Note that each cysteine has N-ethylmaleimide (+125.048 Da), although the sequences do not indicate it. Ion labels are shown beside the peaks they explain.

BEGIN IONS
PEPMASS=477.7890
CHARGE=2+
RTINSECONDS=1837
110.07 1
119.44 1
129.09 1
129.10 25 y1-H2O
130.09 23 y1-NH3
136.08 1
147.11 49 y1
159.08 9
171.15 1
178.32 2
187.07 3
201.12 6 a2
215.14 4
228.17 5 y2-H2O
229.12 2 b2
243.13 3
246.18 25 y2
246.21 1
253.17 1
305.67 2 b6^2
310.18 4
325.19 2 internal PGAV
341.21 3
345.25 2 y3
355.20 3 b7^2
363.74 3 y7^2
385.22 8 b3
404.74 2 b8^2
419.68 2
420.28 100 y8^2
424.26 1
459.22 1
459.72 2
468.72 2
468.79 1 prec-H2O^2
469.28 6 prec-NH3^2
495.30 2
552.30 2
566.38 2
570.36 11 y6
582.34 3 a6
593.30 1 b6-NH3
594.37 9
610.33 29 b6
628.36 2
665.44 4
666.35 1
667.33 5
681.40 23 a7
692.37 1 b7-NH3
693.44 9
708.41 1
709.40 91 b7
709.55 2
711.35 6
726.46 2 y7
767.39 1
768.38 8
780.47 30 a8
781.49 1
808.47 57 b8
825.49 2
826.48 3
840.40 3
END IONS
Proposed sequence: DLRPGAVVK (0.99)
Mods: none
Calculated mass: 953.5658 Da
Explained intensity: 82%
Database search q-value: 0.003
Peptide ends: one end was not made by the enzyme

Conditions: Organisms in this study: Yarrowia lipolytica and Rhodotorula toruloides. The proteins were cleaved with trypsin. Spectra were acquired by HCD fragmentation.